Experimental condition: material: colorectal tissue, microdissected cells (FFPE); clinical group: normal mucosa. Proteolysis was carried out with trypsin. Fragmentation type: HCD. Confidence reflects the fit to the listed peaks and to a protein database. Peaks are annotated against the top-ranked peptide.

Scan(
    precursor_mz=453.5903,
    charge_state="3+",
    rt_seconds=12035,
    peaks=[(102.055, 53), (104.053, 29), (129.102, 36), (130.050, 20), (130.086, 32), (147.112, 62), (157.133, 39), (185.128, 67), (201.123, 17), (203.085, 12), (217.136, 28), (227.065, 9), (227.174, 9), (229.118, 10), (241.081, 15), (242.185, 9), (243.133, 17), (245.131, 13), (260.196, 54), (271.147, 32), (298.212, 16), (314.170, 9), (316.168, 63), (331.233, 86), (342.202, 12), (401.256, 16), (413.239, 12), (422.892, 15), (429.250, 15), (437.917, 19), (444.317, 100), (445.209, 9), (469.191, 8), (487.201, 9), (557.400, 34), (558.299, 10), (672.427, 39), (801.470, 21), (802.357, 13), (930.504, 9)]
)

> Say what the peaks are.
y1 147.112
y2 260.196
y3 331.233
y4 444.317
y5 557.400
y6 672.427
y7 801.470
y8 930.504
b2 185.128
b3 316.168
b4 429.250
b5 558.299
b7 802.357
y1-H2O 129.102
y1-NH3 130.086
y2-H2O 242.185
a2 157.133
a4 401.256
int(DL-CO) 201.123
int(AM) 203.085
int(ML-CO) 217.136
int(LL) 227.174
int(DL) 229.118
int(LE) 243.133
int(ML) 245.131
int(LLA) 298.212
int(DLL) 342.202
int(DLLA) 413.239
int(AMLE) 445.209
int(LEED) 487.201
Imm-E 102.055
Imm-M 104.053

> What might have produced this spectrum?
LAMLEEDLLALK, probability 99%

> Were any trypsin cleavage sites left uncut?
The peptide contains none.